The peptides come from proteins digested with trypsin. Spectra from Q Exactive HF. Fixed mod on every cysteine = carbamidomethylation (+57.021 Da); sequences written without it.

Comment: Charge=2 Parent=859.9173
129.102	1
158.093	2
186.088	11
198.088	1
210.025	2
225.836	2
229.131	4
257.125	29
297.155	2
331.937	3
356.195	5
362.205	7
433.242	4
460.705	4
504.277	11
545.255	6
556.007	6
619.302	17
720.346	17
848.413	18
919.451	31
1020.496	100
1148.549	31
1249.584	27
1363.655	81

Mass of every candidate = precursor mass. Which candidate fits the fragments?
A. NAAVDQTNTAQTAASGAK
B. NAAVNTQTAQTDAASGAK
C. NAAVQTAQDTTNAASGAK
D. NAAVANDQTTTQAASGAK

Candidate B, NAAVNTQTAQTDAASGAK. b and y ions matched: 7 for A, 14 for B, 7 for C and 7 for D.

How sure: confident, 99%
Assigned peaks: 362.205 is y4; 433.242 is y5; 504.277 is y6; 619.302 is y7; 720.346 is y8; 848.413 is y9; 919.451 is y10; 1020.496 is y11; 1148.549 is y12; 1249.584 is y13; 1363.655 is y14; 186.088 is b2; 257.125 is b3; 356.195 is b4; 129.102 is y1-H2O; 158.093 is a2; 229.131 is a3